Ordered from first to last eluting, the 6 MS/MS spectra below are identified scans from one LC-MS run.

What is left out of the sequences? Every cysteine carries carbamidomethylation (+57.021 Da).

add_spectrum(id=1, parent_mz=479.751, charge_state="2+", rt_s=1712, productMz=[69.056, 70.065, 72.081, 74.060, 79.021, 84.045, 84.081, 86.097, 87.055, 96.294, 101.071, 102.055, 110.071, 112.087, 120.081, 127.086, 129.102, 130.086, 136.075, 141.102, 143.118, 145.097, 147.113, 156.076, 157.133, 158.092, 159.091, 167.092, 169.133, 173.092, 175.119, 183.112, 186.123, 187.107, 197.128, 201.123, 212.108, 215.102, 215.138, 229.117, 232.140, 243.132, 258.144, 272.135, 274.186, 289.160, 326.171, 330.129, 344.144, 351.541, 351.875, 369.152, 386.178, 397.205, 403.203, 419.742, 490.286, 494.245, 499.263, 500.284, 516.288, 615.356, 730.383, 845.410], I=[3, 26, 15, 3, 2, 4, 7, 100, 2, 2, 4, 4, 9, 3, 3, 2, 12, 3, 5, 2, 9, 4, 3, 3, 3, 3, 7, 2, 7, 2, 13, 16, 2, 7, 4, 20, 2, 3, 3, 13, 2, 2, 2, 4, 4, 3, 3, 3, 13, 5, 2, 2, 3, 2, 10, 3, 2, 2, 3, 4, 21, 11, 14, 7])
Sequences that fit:
* LDDVLNNR | 99%
Interpreted peaks: 86.097 imm L/I; 516.288 y4; 201.123 a2; 72.081 imm V; 730.383 y6; 344.144 b3; 229.117 b2; 175.119 y1; 615.356 y5; 403.203 y3; 845.410 y7; 187.107 DV-CO internal; 272.135 y2-NH3; 386.178 y3-NH3; 158.092 y1-NH3; 499.263 y4-NH3; 215.102 DV internal; 289.160 y2; 112.087 imm R-NH3; 330.129 DDV internal; 87.055 imm N

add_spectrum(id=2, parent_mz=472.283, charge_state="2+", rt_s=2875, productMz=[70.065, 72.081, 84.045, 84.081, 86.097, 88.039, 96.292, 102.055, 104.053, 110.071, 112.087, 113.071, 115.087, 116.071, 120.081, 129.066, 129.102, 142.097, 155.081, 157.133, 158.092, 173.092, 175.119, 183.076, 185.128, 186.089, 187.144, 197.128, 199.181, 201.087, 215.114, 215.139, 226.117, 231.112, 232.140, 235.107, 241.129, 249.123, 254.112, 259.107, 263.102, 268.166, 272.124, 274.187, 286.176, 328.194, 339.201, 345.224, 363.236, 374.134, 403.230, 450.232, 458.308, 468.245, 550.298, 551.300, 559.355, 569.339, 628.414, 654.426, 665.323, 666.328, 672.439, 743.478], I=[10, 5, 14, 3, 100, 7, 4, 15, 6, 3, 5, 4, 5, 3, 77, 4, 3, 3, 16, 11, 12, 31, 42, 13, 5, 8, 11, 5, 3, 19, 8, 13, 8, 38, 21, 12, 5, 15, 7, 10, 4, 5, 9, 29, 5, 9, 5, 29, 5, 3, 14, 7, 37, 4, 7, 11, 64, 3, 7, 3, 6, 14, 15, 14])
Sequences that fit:
* EAALTLLGR | 99%
Interpreted peaks: 86.097 imm L/I; 559.355 y5; 175.119 y1; 458.308 y4; 173.092 a2; 345.224 y3; 232.140 y2; 201.087 b2; 672.439 y6; 102.055 a1; 84.045 imm E-H2O; 743.478 y7; 183.076 b2-H2O; 215.139 LT internal; 158.092 y1-NH3; 187.144 LT-CO internal; 157.133 AL-CO internal; 328.194 y3-NH3; 272.124 b3; 215.114 y2-NH3; 254.112 b3-H2O; 268.166 ALT-H2O internal; 286.176 ALT internal; 112.087 imm R-NH3; 363.236 y7-H2O++; 197.128 LT-H2O internal; 185.128 AL internal; 468.245 b5-H2O; 654.426 y6-H2O

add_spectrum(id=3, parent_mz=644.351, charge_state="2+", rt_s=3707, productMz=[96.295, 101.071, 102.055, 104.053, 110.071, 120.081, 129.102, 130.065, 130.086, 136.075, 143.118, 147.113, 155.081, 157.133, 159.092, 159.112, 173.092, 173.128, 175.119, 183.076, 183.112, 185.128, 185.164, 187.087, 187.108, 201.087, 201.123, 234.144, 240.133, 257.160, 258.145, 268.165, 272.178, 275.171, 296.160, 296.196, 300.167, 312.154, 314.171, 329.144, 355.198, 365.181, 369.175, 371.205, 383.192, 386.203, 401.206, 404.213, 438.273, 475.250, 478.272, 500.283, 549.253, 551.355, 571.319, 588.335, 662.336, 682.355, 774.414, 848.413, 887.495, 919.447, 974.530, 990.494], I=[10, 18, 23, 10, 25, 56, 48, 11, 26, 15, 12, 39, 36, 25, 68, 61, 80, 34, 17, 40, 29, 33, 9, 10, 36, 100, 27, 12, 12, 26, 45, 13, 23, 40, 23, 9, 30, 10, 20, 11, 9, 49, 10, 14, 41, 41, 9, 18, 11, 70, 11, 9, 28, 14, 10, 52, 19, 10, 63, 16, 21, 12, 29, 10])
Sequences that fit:
* EALSLWLAEQK | 99%
Interpreted peaks: 201.087 b2; 173.092 a2; 475.250 y4; 159.092 imm W; 774.414 y6; 588.335 y5; 129.102 y1-H2O; 258.145 y2-NH3; 386.203 y3-H2O; 383.192 b4-H2O; 183.076 b2-H2O; 275.171 y2; 147.113 y1; 173.128 LS-CO internal; 185.128 AL internal; 183.112 LS-H2O internal; 974.530 y8; 201.123 LS internal; 130.086 y1-NH3; 257.160 y2-H2O; 157.133 AL-CO internal; 102.055 a1; 296.160 b3-H2O; 887.495 y7; 314.171 b3; 101.071 imm Q; 404.213 y3; 371.205 WLA internal; 329.144 AEQ internal; 682.355 b6-H2O; 401.206 b4; 500.283 LSLW internal

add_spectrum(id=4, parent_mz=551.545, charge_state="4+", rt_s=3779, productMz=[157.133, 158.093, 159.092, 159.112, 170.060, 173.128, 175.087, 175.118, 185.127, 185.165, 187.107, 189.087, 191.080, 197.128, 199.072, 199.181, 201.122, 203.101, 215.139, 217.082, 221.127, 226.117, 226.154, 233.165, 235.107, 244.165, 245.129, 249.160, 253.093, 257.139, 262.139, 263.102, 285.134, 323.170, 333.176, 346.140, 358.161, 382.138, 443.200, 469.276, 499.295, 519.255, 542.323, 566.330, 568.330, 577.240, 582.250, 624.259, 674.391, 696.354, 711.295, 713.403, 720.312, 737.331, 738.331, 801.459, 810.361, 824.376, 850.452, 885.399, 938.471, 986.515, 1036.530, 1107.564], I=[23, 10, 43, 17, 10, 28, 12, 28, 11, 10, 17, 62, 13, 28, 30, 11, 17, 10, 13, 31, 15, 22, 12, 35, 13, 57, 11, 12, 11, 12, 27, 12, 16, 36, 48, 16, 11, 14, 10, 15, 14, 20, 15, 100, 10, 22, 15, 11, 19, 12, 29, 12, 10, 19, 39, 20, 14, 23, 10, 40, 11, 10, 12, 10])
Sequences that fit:
* VSLEHDEILVAFHFPPQPK | 99%
Interpreted peaks: 566.330 y5; 244.165 y2; 333.176 y8+++; 323.170 PPQ internal; 187.107 b2; 159.112 a2; 469.276 y4; 382.138 EHD internal; 810.361 b7; 226.154 y2-H2O; 713.403 y6; 1036.530 b9; 358.161 DEI internal; 850.452 y7

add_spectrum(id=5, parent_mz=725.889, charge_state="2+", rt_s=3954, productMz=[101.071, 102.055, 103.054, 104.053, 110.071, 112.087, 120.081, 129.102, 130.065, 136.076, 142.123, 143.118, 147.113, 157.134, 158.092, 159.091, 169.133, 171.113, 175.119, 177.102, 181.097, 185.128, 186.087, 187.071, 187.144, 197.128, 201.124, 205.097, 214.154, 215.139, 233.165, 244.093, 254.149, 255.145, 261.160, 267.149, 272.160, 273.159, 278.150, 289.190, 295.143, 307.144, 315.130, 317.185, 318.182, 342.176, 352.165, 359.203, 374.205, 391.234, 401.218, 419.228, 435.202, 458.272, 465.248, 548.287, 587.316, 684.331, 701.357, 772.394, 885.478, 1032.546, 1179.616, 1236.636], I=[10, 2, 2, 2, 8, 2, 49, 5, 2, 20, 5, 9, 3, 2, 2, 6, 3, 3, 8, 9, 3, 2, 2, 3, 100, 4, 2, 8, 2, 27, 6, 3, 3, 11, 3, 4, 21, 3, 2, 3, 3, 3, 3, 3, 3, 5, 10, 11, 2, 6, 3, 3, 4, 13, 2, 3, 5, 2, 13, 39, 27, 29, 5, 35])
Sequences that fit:
* TIGFFIANEVSPR | 99%
Interpreted peaks: 187.144 a2; 120.081 imm F; 772.394 y7; 1236.636 y11; 1032.546 y9; 885.478 y8; 215.139 b2; 272.160 b3; 701.357 y6; 458.272 y4; 359.203 y3; 255.145 y2-NH3; 352.165 GFF internal; 143.118 IG-CO internal; 177.102 GF-CO internal; 205.097 GF internal; 175.119 y1; 391.234 a4; 233.165 FI-CO internal; 342.176 y3-NH3; 587.316 y5; 267.149 FF-CO internal; 197.128 b2-H2O; 401.218 b4-H2O; 295.143 FF internal; 315.130 ANE internal; 244.093 NE internal; 318.182 IGF internal; 548.287 b5-H2O; 254.149 b3-H2O; 261.160 FI internal; 419.228 b4; 171.113 IG internal; 158.092 y1-NH3; 102.055 imm E; 186.087 AN internal; 684.331 y6-NH3; 465.248 IGFF internal; 185.128 IA internal; 157.134 IA-CO internal; 112.087 imm R-NH3

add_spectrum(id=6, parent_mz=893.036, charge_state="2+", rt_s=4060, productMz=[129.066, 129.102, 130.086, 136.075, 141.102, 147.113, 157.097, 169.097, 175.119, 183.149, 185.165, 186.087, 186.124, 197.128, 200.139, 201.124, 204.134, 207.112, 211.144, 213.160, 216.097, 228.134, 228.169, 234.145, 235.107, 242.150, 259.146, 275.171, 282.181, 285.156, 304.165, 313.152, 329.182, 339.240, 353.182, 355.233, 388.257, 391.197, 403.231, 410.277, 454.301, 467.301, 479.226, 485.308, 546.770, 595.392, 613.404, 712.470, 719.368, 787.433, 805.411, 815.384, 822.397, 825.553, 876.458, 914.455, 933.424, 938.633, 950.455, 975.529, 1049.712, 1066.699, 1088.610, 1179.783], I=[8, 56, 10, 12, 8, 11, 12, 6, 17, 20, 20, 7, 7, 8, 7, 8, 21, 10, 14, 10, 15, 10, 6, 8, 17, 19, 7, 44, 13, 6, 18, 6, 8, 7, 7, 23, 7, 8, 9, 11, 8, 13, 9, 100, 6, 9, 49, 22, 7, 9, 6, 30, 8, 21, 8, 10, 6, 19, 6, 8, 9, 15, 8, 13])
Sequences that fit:
* GVFSSQLQLLVKPIAGK | 99%
Interpreted peaks: 485.308 y5; 129.102 a2; 613.404 y6; 275.171 y3; 355.233 LQL internal; 712.470 y7; 204.134 y2; 825.553 y8; 183.149 PI-CO internal; 185.165 LV-CO internal; 242.150 QL internal; 938.633 y9; 304.165 b3; 235.107 FS internal; 1066.699 y10; 216.097 SQ internal; 211.144 PI internal; 1179.783 y11; 282.181 PIA internal; 157.097 b2; 147.113 y1; 410.277 KPIA internal; 213.160 LV internal; 130.086 y1-NH3; 207.112 FS-CO internal; 329.182 SQL internal; 391.197 b4; 129.066 AG internal; 454.301 QLLV internal; 388.257 y4; 186.124 y2-H2O; 719.368 b7; 339.240 KPI internal; 228.169 VK internal

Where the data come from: The sample analysed here came from Escherichia coli. Proteins were digested with trypsin. Spectra were acquired by HCD fragmentation; the instrument was Q Exactive.